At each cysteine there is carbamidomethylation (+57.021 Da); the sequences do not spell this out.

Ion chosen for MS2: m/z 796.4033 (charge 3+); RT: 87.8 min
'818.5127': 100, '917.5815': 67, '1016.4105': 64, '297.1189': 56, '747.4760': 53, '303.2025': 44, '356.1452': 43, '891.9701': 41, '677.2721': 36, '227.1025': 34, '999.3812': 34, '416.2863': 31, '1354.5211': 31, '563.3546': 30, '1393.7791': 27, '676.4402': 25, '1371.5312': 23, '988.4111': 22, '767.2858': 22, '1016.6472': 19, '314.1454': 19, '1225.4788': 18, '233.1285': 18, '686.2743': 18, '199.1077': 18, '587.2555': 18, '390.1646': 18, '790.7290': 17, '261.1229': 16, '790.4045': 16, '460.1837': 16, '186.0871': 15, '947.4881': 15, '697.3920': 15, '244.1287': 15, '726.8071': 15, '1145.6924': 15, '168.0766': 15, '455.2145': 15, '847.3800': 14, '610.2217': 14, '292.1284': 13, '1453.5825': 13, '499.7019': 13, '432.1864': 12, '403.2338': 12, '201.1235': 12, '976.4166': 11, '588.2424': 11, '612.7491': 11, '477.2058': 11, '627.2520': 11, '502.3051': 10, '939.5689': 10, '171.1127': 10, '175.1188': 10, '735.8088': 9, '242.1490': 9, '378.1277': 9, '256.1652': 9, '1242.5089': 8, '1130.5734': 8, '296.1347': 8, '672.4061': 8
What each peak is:
m/z 168.0766: b2-H2O
m/z 171.1127: int. VA
m/z 186.0871: b2
m/z 199.1077: int. PE-CO
m/z 227.1025: int. PE
m/z 233.1285: int. PY-CO
m/z 242.1490: int. VAA
m/z 256.1652: int. AAL
m/z 261.1229: int. PY
m/z 292.1284: int. QY
m/z 296.1347: b3-H2O
m/z 297.1189: b3-NH3
m/z 303.2025: y3
m/z 314.1454: b3
m/z 356.1452: int. PEE
m/z 378.1277: int. E[Cation:Na]PE
m/z 403.2338: int. AALF
m/z 416.2863: y4
m/z 455.2145: int. PEEV
m/z 460.1837: b4-NH3
m/z 477.2058: b4
m/z 563.3546: y5
m/z 587.2555: b5-H2O
m/z 588.2424: b5-NH3
m/z 676.4402: y6
m/z 747.4760: y7
m/z 767.2858: int. PYE[Cation:Na]PEE
m/z 790.4045: prec-H2O+++
m/z 790.7290: prec-NH3+++
m/z 818.5127: y8
m/z 847.3800: b7-H2O
m/z 891.9701: y16++
m/z 917.5815: y9
m/z 947.4881: y17-NH3++
m/z 988.4111: a8
m/z 999.3812: b8-NH3
m/z 1016.4105: b8
m/z 1016.6472: y10
m/z 1145.6924: y11
m/z 1225.4788: b10-NH3
m/z 1242.5089: b10
m/z 1354.5211: b11-NH3
m/z 1453.5825: b12-NH3
Sequence: QGQYQPYEPEEVVAALFIGVK and a sodium ion in place of a proton (+21.982 Da), position not fixed by the fragments
Assignment confidence: 90%
Not ruled out: n/a

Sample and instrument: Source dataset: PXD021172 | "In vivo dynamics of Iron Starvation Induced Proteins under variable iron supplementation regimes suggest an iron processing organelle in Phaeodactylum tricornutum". The biological material was derived from Phaeodactylum tricornutum. Sample conditions: material: cells. Proteins were proteolysed with trypsin. The mass spectrometer used for acquisition was Q Exactive Plus.